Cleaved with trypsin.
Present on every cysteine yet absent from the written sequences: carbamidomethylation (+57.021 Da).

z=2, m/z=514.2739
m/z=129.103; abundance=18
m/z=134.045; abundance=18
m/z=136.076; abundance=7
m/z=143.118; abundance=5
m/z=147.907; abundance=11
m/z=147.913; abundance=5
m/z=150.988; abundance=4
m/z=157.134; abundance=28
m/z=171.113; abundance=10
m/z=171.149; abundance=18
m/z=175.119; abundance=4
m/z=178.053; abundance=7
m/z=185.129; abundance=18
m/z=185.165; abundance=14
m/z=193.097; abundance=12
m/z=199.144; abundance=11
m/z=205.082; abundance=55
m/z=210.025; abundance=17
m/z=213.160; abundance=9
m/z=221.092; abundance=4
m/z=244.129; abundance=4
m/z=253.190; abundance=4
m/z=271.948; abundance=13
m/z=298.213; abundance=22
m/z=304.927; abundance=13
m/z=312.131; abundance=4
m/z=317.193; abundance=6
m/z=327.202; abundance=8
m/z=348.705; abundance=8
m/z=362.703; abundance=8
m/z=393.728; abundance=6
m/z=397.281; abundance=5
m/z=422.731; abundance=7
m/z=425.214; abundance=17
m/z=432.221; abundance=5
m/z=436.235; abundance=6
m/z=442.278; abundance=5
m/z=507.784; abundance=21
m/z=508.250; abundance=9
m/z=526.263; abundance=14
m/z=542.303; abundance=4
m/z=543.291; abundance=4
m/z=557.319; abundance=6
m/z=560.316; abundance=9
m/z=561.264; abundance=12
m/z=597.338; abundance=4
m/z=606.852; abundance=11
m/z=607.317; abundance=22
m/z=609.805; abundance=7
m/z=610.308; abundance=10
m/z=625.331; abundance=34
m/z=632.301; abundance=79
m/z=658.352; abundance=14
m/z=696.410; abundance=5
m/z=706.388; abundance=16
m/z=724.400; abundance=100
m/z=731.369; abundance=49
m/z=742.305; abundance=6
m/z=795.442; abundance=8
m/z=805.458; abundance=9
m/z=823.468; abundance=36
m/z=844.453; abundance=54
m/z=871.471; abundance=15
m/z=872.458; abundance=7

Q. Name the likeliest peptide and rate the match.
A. SSHITVVVAD
Match probability: 99%

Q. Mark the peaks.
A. y1 134.045, y2 205.082, b3 312.131, b4 425.214, b5 526.263, b6 625.331, b7 724.400, b7++ 362.703, b8 823.468, b5-H2O 508.250, b6-H2O 607.317, b7-H2O 706.388, b8-H2O 805.458, a6 597.338
Further peaks fit a co-eluting peptide: AILVAEDAAR, charge 2, m/z 514.79; its peaks: y1 175.119, b2 185.129, b3 298.213, y3 317.193, b4 397.281, y4 432.221, y5 561.264, y6 632.301, y7 731.369, y8 844.453